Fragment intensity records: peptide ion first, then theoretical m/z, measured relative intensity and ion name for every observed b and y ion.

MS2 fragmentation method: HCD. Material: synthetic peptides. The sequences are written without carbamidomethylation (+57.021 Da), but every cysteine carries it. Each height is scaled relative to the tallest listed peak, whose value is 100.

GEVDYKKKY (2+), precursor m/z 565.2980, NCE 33
182.081(19) "y1"
187.071(100) "b2"
286.140(15) "b3"
310.176(32) "y2"
365.218(16) "y5²⁺"
401.167(17) "b4"
422.732(24) "y6²⁺"
438.271(32) "y3"
472.266(76) "y7²⁺"
474.761(46) "b8²⁺"
536.787(8) "y8²⁺"
564.230(8) "b5"
566.366(23) "y4"
692.325(3) "b6"
729.429(35) "y5"
820.420(11) "b7"
844.456(62) "y6"
943.525(31) "y7"
948.515(5) "b8"

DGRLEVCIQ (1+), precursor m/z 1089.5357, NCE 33
147.076(7) "y1"
173.056(1) "b2"
260.160(8) "y2"
329.157(22) "b3"
420.191(12) "y3"
442.241(5) "b4"
519.260(5) "y4"
571.283(28) "b5"
670.352(10) "b6"
830.383(18) "b7"
917.487(4) "y7"
943.467(20) "b8"
974.509(100) "y8"

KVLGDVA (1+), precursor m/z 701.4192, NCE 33
189.123(19) "y2"
228.171(24) "b2"
304.150(3) "y3"
341.255(65) "b3"
361.172(8) "y4"
398.276(19) "b4"
474.256(39) "y5"
513.303(100) "b5"
573.324(6) "y6"
612.372(86) "b6"

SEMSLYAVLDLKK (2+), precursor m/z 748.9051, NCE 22
147.113(16) "y1"
217.082(39) "b2"
275.208(9) "y2"
348.122(18) "b3"
388.292(17) "y3"
435.154(23) "b4"
503.319(23) "y4"
548.238(18) "b5"
575.348(16) "y10²⁺"
616.403(21) "y5"
640.868(79) "y11²⁺"
705.389(8) "y12²⁺"
711.302(12) "b6"
715.471(31) "y6"
782.339(11) "b7"
786.508(55) "y7"
881.407(14) "b8"
949.572(100) "y8"
994.491(6) "b9"
1062.656(25) "y9"
1109.518(10) "b10"
1149.688(38) "y10"
1280.728(21) "y11"
1350.697(3) "b12"

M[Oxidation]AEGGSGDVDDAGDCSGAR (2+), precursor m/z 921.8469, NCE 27
175.119(14) "y1"
219.080(79) "b2"
246.156(6) "y2"
303.178(15) "y3"
348.122(70) "b3"
390.210(18) "y4"
405.144(13) "b4"
462.165(13) "b5"
549.197(16) "b6"
550.240(34) "y5"
606.219(4) "b7"
647.752(2) "y13²⁺"
665.267(14) "y6"
691.268(5) "y14²⁺"
719.779(5) "y15²⁺"
721.246(22) "b8"
722.289(74) "y7"
748.289(19) "y16²⁺"
793.326(60) "y8"
812.811(40) "y17²⁺"
820.314(15) "b9"
848.329(7) "y18²⁺"
908.353(51) "y9"
935.341(12) "b10"
1023.380(100) "y10"
1050.368(11) "b11"
1121.405(8) "b12"
1122.448(50) "y11"
1178.427(2) "b13"
1237.475(28) "y12"
1293.454(5) "b14"
1294.496(62) "y13"
1381.528(33) "y14"
1438.550(32) "y15"
1453.484(2) "b15"
1495.571(85) "y16"
1624.614(21) "y17"
1668.575(2) "b18"
1695.651(4) "y18"

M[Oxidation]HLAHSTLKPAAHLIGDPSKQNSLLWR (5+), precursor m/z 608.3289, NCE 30
175.119(18) "y1"
285.102(14) "b2"
303.644(11) "b5²⁺"
347.160(3) "b6²⁺"
361.198(9) "y2"
397.684(3) "b7²⁺"
398.186(12) "b3"
458.754(3) "y7²⁺"
469.223(5) "b4"
471.247(29) "b13³⁺"
474.282(12) "y3"
508.942(23) "b14³⁺"
518.274(11) "b9²⁺"
522.801(11) "y8²⁺"
546.636(3) "b15³⁺"
566.317(5) "y9²⁺"
587.366(9) "y4"
603.986(26) "b17³⁺"
612.336(3) "y16³⁺"
614.844(100) "y10²⁺"
636.337(11) "b18³⁺"
637.837(3) "b12²⁺"
665.347(11) "b19³⁺"
668.366(91) "y18³⁺"
672.357(9) "y11²⁺"
674.398(22) "y5"
700.868(40) "y12²⁺"
706.367(22) "b13²⁺"
711.064(8) "y19³⁺"
757.410(46) "y13²⁺"
762.909(8) "b14²⁺"
788.441(31) "y6"
813.952(17) "y14²⁺"
907.445(5) "b8"
916.500(28) "y7"
1002.045(8) "y18²⁺"